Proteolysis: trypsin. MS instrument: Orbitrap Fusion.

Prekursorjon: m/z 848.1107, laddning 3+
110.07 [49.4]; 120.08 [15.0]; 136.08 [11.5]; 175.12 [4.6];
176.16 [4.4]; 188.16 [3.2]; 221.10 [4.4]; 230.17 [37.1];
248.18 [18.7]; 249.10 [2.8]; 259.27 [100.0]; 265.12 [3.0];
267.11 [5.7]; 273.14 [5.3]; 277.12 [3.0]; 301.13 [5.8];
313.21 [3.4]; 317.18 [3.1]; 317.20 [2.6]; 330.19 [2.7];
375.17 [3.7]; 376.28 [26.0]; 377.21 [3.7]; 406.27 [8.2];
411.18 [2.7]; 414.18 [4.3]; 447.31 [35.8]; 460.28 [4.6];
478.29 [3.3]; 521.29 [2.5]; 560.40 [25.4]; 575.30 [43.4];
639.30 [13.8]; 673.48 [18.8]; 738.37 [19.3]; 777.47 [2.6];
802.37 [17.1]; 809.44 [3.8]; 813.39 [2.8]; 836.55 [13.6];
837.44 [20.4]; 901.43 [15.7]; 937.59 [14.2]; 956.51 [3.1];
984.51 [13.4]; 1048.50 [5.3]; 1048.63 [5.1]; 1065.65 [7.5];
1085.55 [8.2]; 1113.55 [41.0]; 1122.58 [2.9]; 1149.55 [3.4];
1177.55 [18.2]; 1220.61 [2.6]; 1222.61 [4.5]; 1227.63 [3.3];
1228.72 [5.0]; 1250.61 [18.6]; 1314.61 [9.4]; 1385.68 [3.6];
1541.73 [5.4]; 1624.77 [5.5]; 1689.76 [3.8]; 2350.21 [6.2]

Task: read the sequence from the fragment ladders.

The 3+ precursor at m/z 848.1107 corresponds to a neutral mass of 2541.310 Da.

y fragments, read from the C-terminus, starting with one water and one proton (19.018):
y1 376.28: +357.26 = K(+229.16)
y2 447.31: +71.03 = A
y3 560.40: +113.09 = L/I
y4 673.48: +113.08 = L/I
y5 836.55: +163.07 = Y
y6 937.59: +101.04 = T
y7 1065.65: +128.06 = Q
y8 1228.72: +163.07 = Y
Between the last y ion and the whole peptide (MH+): 1313.60 = unidentified residues

b series (read from the N-terminus; start 1.007, a proton):
b1 377.21: +376.20 = M(+15.99) with the terminal +229.16
b3 639.30: +262.09 = a gap consistent with D + F, or M + M
b4 802.37: +163.07 = Y
b5 901.43: +99.06 = V
b6 1048.50: +147.07 = F
b7 1177.55: +129.05 = E
b8 1314.61: +137.06 = H

So far the sequence reads (tmt)-M(ox)[262.09]YVFEHYQTYLLAK(tmt), with masses in place of the unread parts. L is written for L/I.

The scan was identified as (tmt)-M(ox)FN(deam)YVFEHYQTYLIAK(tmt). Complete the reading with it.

FN(deam) weighs 262.095, for the gap of 262.09.
The peptide's calculated mass is 2541.302 Da.

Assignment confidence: 0.95
Fragment assignments: imm H (110.07), imm F (120.08), imm Y (136.08), cleaved tag (230.17), EH-H2O internal (249.10), TY internal (265.12), EH internal (267.11), HY-CO internal (273.14), FE internal (277.12), HY internal (301.13), y1 (376.28), b1 (377.21), FEH internal (414.18), y2 (447.31), b2-CH4SO (460.28), y3 (560.40), b3-CH4SO (575.30), b3 (639.30), y4 (673.48), b4-CH4SO (738.37), b4 (802.37), y5 (836.55), b5-CH4SO (837.44), b5 (901.43), y6 (937.59), b6-CH4SO (984.51), b6 (1048.50), y7-NH3 (1048.63), y7 (1065.65), b7-CH4SO (1113.55), a7 (1149.55), b7 (1177.55), y8 (1228.72), b8-CH4SO (1250.61), b8 (1314.61), b10-CH4SO (1541.73), b11-NH3 (1689.76)